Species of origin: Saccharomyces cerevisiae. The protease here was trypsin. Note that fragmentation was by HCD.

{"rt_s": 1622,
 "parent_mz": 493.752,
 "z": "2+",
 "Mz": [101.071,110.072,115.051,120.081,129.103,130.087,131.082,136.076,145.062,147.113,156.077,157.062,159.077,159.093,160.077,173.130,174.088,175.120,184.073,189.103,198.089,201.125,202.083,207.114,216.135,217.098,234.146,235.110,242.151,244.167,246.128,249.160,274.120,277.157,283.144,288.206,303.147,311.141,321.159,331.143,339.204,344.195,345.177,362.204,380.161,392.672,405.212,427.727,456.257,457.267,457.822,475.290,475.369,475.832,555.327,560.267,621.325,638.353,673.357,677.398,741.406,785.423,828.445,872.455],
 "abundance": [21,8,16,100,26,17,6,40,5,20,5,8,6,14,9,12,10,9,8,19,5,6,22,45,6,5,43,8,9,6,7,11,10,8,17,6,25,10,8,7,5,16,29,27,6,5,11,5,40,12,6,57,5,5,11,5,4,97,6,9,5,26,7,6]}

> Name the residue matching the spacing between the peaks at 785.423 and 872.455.
It works out to 87.032, which fits serine (S) (residue mass 87.032).

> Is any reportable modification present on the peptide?
Modifications to report: none.

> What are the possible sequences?
GGSFYLQSK
Assignment confidence: 0.99
Also possible: none

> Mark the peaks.
- imm F, 120.081
- y5, 638.353
- y4, 475.290
- int SF-CO, 207.114
- y2, 234.146
- imm Y, 136.076
- y3-NH3, 345.177
- y3, 362.204
- y6, 785.423
- y1-H2O, 129.103
- b3, 202.083
- imm Q, 101.071
- y1, 147.113
- y1-NH3, 130.087
- int FY-CO, 283.144
- b2, 115.051
- y3-H2O, 344.195
- int YL-CO, 249.160
- int YLQ, 405.212
- int FY, 311.141
- a3, 174.088
- int LQ, 242.151
- int YL, 277.157
- int SF, 235.110
- b3-H2O, 184.073
- b4-H2O, 331.143
- y2-H2O, 216.135
- y7, 872.455
- int GS, 145.062
- y7-H2O²⁺, 427.727
- int SF-H2O, 217.098
- y5-NH3, 621.325
Probable second peptide in the scan: SASWVPPSR (2+), giving b2 159.077, y1 175.120, y4 456.257, y5 555.327, y6 741.406, y7 828.445